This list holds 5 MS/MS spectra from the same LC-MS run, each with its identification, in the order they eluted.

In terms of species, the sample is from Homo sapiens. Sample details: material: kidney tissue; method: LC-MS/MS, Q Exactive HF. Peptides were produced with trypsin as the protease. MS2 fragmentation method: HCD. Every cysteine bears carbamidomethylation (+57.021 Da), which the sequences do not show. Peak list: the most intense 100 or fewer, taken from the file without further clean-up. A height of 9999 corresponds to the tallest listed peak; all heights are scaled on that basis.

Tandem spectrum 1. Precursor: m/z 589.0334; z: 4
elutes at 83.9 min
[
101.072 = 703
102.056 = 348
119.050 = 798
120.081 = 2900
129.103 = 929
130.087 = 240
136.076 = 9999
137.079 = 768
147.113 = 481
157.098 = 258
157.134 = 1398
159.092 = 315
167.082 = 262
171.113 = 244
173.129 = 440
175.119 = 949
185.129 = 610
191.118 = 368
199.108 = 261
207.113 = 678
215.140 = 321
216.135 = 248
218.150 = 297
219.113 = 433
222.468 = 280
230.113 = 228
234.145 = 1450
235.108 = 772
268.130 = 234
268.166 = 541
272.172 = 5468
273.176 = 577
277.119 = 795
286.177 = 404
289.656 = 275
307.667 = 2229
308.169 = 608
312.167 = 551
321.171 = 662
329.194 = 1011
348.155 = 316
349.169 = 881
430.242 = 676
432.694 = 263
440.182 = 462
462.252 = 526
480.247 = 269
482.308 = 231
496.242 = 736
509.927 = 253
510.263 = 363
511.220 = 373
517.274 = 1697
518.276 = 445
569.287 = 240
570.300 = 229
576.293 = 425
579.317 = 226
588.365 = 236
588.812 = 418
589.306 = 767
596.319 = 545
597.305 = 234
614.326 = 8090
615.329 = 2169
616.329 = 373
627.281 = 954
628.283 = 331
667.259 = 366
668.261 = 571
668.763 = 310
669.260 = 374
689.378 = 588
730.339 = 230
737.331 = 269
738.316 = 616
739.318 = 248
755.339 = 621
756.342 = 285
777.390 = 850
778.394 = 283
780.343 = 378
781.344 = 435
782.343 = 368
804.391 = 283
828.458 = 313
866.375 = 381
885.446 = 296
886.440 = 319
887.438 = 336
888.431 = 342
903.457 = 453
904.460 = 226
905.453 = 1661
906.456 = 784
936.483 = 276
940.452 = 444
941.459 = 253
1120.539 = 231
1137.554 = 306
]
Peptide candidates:
#1 QKDFLDGVYAFEYYPSTPGR | 99%
Formula: C110H153N25O33
Annotation: a1 = 101.072 | immonium E = 102.056 | immonium F = 120.081 | internal-GV-CO = 129.103 | immonium Y = 136.076 | immonium Y iso1 = 137.079 | internal-GV = 157.098 | internal-TP-CO = 171.113 | y1 = 175.119 | internal-AF-CO = 191.118 | internal-TP = 199.108 | y4-NH3^2 = 207.113 | internal-AF = 219.113 | internal-YA = 235.108 | internal-FE = 277.119 | y6^2 = 307.667 | y6^2 iso1 = 308.169 | y3-NH3 = 312.167 | y3 = 329.194 | internal-AFE = 348.155 | y4 = 430.242 | internal-FEY = 440.182 | y17^4 = 496.242 | internal-YAFE = 511.220 | y5 = 517.274 | y5 iso1 = 518.276 | b10^2 = 569.287 | y6-H2O = 596.319 | y6-NH3 = 597.305 | y6 = 614.326 | y6 iso1 = 615.329 | y6 iso2 = 616.329 | b6-NH3 = 730.339 | y7 = 777.390 | y7 iso1 = 778.394 | b7 = 804.391 | b8-H2O = 885.446 | b8-NH3 = 886.440 | b8-NH3 iso1 = 887.438 | b8 = 903.457 | b8 iso1 = 904.460 | y8 = 940.452 | y8 iso1 = 941.459 | b10-NH3 = 1120.539 | b10 = 1137.554

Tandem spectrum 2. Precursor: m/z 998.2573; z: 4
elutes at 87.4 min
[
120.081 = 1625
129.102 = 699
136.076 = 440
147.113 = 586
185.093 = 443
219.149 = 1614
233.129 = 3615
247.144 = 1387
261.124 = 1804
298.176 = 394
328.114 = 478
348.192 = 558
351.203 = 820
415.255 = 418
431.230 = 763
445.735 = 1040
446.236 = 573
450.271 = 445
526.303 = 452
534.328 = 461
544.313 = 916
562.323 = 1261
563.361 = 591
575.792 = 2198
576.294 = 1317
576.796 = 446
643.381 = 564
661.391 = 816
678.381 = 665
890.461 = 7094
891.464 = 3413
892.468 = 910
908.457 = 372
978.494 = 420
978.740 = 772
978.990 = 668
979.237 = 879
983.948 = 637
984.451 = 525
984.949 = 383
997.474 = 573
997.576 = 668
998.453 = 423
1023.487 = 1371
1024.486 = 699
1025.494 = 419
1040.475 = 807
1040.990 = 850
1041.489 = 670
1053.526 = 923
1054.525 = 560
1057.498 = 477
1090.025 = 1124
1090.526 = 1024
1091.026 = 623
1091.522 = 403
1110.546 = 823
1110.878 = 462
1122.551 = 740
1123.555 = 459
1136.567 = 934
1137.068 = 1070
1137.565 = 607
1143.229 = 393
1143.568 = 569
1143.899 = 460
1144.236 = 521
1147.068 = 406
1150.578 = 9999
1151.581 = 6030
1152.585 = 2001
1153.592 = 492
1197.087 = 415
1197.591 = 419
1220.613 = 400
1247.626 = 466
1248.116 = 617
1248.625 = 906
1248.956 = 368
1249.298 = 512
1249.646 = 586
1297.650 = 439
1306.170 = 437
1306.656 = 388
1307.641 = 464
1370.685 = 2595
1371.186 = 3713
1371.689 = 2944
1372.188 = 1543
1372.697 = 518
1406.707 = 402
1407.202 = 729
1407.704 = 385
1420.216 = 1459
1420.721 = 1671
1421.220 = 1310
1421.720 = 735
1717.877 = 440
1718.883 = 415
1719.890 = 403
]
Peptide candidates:
#1 VFTTLVLCDKPLSQDPQDRGPATAEVPYPDDLVGFK as its M+1 isotope | 90%
Formula: C179H278N44O57S
Annotation: immonium F = 120.081 | y1-H2O = 129.102 | immonium Y = 136.076 | y1 = 147.113 | a2 = 219.149 | internal-PY-CO = 233.129 | b2 = 247.144 | internal-PY = 261.124 | internal-PLS = 298.176 | internal-PDD = 328.114 | b3 = 348.192 | y3 = 351.203 | internal-TTLV = 415.255 | b4-H2O = 431.230 | y8^2 = 445.735 | y8^2 iso1 = 446.236 | y4 = 450.271 | a5 = 534.328 | b5-H2O = 544.313 | b5 = 562.323 | y10^2 = 575.792 | y10^2 iso1 = 576.294 | y10^2 iso2 = 576.796 | b6-H2O = 643.381 | b6 = 661.391 | y6 = 678.381 | y8 = 890.461 | y8 iso1 = 891.464 | y8 iso2 = 892.468 | y9 = 1053.526 | y9 iso1 = 1054.525 | y21^2 = 1136.567 | y21^2 iso1 = 1137.068 | y21^2 iso2 = 1137.565 | y31^3 = 1143.229 | y31^3 iso1 = 1143.568 | y31^3 iso2 = 1143.899 | y31^3 iso3 = 1144.236 | y10 = 1150.578 | y10 iso1 = 1151.581 | y10 iso2 = 1152.585 | y10 iso3 = 1153.592 | b24-NH3^2 = 1297.650 | b24^2 = 1306.170 | b25^2 = 1370.685 | b25^2 iso1 = 1371.186 | b25^2 iso2 = 1371.689 | b25^2 iso3 = 1372.188 | b26^2 = 1420.216 | b26^2 iso1 = 1420.721 | b26^2 iso2 = 1421.220 | b26^2 iso3 = 1421.720 | b15 = 1717.877 | b15 iso1 = 1718.883 | b15 iso2 = 1719.890

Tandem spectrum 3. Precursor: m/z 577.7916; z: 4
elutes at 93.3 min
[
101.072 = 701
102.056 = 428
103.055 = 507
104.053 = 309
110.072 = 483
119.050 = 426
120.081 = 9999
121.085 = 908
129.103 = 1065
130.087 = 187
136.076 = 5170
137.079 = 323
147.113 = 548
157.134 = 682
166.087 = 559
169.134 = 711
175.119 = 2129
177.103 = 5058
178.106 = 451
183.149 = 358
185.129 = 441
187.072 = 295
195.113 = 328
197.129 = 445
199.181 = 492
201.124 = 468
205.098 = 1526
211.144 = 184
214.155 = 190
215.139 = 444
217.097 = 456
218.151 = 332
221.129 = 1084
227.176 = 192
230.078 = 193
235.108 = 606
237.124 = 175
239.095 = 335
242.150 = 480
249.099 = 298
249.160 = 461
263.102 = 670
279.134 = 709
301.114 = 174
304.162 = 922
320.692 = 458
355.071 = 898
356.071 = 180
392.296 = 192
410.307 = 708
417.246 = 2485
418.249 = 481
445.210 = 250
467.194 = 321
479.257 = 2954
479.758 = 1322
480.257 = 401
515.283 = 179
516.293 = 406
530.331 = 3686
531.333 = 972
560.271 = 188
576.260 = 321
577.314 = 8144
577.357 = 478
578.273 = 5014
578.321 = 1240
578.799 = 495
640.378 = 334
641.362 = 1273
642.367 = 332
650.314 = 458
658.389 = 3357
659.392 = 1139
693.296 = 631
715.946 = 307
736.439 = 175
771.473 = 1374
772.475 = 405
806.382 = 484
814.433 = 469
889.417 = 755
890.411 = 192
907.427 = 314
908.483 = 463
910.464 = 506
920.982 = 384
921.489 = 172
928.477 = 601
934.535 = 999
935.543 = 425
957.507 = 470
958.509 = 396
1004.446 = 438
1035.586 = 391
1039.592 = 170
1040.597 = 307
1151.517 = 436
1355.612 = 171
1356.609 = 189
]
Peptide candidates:
#1 GFFDPNTHENLTYLQLLER as its M+1 isotope | 90%
Formula: C105H155N27O32
Annotation: immonium Q = 101.072 | immonium E = 102.056 | immonium H = 110.072 | immonium F = 120.081 | immonium F iso1 = 121.085 | immonium Y = 136.076 | immonium Y iso1 = 137.079 | y1 = 175.119 | a2 = 177.103 | a2 iso1 = 178.106 | internal-LT-H2O = 197.129 | internal-LL-CO = 199.181 | b2 = 205.098 | internal-LQ-CO = 214.155 | internal-LT = 215.139 | internal-LL = 227.176 | internal-FD-CO = 235.108 | internal-LQ = 242.150 | internal-FD = 263.102 | y2 = 304.162 | y5-H2O^2 = 320.692 | y3 = 417.246 | y3 iso1 = 418.249 | b4 = 467.194 | y4 = 530.331 | y4 iso1 = 531.333 | y5-H2O = 640.378 | y5-NH3 = 641.362 | y5-NH3 iso1 = 642.367 | y5 = 658.389 | y5 iso1 = 659.392 | internal-PNTHEN = 693.296 | y6 = 771.473 | y6 iso1 = 772.475 | b15^2 = 889.417 | y15^2 = 920.982 | y15^2 iso1 = 921.489 | y7 = 934.535 | y7 iso1 = 935.543 | y8 = 1035.586 | b12-H2O = 1355.612 | b12-H2O iso1 = 1356.609

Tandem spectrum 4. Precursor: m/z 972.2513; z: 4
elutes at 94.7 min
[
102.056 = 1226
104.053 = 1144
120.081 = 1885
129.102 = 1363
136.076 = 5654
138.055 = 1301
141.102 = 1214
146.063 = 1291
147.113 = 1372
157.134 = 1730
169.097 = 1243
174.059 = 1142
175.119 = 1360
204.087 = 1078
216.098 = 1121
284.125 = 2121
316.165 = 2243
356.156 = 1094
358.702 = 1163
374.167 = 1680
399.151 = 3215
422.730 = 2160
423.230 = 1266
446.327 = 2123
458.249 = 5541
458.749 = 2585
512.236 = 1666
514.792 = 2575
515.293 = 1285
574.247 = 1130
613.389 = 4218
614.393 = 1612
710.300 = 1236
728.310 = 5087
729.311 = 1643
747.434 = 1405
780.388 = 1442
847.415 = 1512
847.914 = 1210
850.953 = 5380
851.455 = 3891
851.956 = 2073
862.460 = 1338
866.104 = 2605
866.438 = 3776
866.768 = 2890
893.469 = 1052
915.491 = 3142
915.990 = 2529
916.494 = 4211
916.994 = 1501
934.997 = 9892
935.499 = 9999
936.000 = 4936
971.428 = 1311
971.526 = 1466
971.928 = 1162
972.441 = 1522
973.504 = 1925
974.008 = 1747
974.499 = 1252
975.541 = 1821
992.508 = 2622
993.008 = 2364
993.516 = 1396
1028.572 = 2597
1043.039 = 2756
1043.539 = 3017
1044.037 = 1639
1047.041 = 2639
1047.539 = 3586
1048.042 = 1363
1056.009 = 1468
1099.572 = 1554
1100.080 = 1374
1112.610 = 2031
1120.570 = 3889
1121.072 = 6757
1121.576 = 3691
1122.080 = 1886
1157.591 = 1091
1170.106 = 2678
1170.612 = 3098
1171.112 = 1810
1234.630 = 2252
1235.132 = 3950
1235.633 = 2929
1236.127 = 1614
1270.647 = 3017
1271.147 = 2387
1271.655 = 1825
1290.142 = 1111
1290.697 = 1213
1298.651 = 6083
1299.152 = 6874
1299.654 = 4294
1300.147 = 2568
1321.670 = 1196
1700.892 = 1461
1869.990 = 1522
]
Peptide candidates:
#1 [+43.0058]-KGSITSVQAIYVPADDLTDPAPATTFAHLDATTVLSR | 95%
Formula: C171H273N45O58
Annotation: immonium F = 120.081 | immonium Y = 136.076 | internal-PA-CO = 141.102 | internal-PA = 169.097 | y1 = 175.119 | internal-PAD = 284.125 | b3 = 316.165 | b7^2 = 358.702 | internal-PADD = 399.151 | b8^2 = 422.730 | b8^2 iso1 = 423.230 | b9^2 = 458.249 | b9^2 iso1 = 458.749 | internal-PADDL = 512.236 | b10^2 = 514.792 | b10^2 iso1 = 515.293 | y7 = 747.434 | y16^2 = 850.953 | y16^2 iso1 = 851.455 | y16^2 iso2 = 851.956 | y8 = 862.460 | y25^3 = 866.104 | y25^3 iso1 = 866.438 | y25^3 iso2 = 866.768 | y34^4 = 893.469 | b9 = 915.491 | y18^2 = 934.997 | y18^2 iso1 = 935.499 | y18^2 iso2 = 936.000 | y9 = 975.541 | y19^2 = 992.508 | y19^2 iso1 = 993.008 | y19^2 iso2 = 993.516 | b10 = 1028.572 | y20^2 = 1043.039 | y20^2 iso1 = 1043.539 | y20^2 iso2 = 1044.037 | y21^2 = 1099.572 | y21^2 iso1 = 1100.080 | y10 = 1112.610 | y25-NH3^2 = 1290.142 | b12 = 1290.697 | y25^2 = 1298.651 | y25^2 iso1 = 1299.152 | y25^2 iso2 = 1299.654 | y25^2 iso3 = 1300.147 | y16 = 1700.892

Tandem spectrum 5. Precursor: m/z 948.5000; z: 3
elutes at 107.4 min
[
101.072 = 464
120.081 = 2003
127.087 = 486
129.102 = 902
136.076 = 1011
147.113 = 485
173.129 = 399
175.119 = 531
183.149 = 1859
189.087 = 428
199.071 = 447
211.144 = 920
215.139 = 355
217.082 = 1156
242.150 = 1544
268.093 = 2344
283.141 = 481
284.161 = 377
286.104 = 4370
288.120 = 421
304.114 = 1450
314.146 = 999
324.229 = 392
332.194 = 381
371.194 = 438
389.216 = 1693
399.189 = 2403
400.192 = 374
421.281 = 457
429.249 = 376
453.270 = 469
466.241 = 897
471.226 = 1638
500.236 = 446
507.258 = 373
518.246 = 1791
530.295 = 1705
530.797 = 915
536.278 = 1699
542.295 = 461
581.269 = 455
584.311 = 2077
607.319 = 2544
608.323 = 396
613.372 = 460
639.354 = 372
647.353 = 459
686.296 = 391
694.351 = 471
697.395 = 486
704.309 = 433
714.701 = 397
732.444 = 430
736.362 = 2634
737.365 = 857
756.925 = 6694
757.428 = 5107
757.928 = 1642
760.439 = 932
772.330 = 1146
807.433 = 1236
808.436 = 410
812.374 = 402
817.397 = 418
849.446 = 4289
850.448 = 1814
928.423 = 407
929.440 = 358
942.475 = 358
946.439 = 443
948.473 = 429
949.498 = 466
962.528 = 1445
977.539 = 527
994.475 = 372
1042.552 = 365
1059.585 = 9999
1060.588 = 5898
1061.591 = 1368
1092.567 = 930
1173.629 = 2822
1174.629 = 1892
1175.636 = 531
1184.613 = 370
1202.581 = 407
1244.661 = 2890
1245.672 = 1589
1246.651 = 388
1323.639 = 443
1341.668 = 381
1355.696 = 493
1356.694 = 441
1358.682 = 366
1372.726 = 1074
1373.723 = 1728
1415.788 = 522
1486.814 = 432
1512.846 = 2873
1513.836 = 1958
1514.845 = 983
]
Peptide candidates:
#1 DTSITGELEK[+43.0058]QLLQANPILEAFGNAK | 99%
Formula: C124H203N33O43
Annotation: immonium Q = 101.072 | immonium F = 120.081 | y1-H2O = 129.102 | y1 = 147.113 | internal-PI-CO = 183.149 | a2 = 189.087 | b2-H2O = 199.071 | internal-PI = 211.144 | internal-IT = 215.139 | b2 = 217.082 | internal-QL = 242.150 | internal-ANP = 283.141 | b3-H2O = 286.104 | internal-TGE = 288.120 | b3 = 304.114 | internal-QAN = 314.146 | internal-PIL = 324.229 | y3 = 332.194 | y4 = 389.216 | b4-H2O = 399.189 | b4-H2O iso1 = 400.192 | internal-PILE = 453.270 | b5-H2O = 500.236 | b5 = 518.246 | y10^2 = 530.295 | y10^2 iso1 = 530.797 | y5 = 536.278 | internal-LEK[+43.0058]Q = 542.295 | y6 = 607.319 | y6 iso1 = 608.323 | b7-H2O = 686.296 | b7 = 704.309 | y7 = 736.362 | y7 iso1 = 737.365 | b8 = 817.397 | y8 = 849.446 | y8 iso1 = 850.448 | b9-H2O = 928.423 | b9 = 946.439 | y9 = 962.528 | y10-NH3 = 1042.552 | y10 = 1059.585 | y10 iso1 = 1060.588 | y10 iso2 = 1061.591 | y11 = 1173.629 | y11 iso1 = 1174.629 | y11 iso2 = 1175.636 | y12 = 1244.661 | y12 iso1 = 1245.672 | b12-NH3 = 1341.668 | y13-NH3 = 1355.696 | y13-NH3 iso1 = 1356.694 | b12 = 1358.682 | y13 = 1372.726 | y13 iso1 = 1373.723